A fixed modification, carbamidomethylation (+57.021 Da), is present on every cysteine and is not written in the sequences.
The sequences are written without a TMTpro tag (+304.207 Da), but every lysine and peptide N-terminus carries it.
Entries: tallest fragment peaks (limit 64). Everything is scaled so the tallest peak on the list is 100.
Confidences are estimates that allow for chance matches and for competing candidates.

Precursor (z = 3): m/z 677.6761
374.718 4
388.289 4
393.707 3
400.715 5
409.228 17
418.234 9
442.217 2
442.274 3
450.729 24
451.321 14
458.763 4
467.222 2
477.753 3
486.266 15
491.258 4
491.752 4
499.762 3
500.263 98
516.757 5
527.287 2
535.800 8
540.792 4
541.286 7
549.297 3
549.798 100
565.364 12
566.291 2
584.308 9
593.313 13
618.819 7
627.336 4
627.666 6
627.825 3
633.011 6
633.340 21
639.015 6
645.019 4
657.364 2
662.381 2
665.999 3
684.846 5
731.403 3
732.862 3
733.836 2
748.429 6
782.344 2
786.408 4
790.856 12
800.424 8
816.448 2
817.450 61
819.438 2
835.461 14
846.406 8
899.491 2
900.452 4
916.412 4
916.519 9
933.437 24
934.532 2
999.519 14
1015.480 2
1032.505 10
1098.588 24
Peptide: HTNENVVSS[Phospho]NNK
Confidence: 99%
Calculated monoisotopic mass: 2030.0079 Da | Bonds covered: 9 of 11 | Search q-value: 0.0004 | Observed mass: 2030.006 Da | Residues whose order the peaks leave open: T2-N3, S9-N10
Annotated peaks:
549.798  b7(2+)
500.263  b6(2+)
1098.588  b7
933.437  y5
450.729  b5(2+)
451.321  y1
835.461  y5-98
999.519  b6
593.313  b8(2+)
565.364  y2
790.856  b11(2+)
1032.505  y6
418.234  y5-98(2+)
584.308  b8-18(2+)
846.406  y4
541.286  b7-17(2+)
748.429  y4-98
684.846  b10-98(2+)
516.757  y6(2+)
491.258  b6-18(2+)
900.452  b5
645.019  prec-98(3+)
491.752  b6-17(2+)
374.718  y4-98(2+)
540.792  b7-18(2+)
916.412  y5-17
786.408  b4
442.274  b1
393.707  b4(2+)
627.825  b9-98(2+)
733.836  b10(2+)
467.222  y5(2+)
1015.480  y6-17
442.217  b5-17(2+)
657.364  b3
934.532  y6-98
566.291  y7(2+)
782.344  b11-17(2+)
662.381  y3-17

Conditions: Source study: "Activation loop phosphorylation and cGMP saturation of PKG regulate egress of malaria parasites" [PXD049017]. Species sampled: Plasmodium falciparum 3D7. Recorded for this sample: strain: 3D7; material: schizonts; treatment: compound 2 for 2 h then washout for 15 min; extract: phosphopeptides (SMOAC TiO2 and Fe-NTA), high pH reversed-phase fraction; tmt mix: PKG-GFP control, pkg T695A and pkg T695E lines (rapamycin treated), 3 biological x 2 technical replicates; fraction: 4. enzyme=trypsin. How were the spectra acquired? On Orbitrap Eclipse, using CID.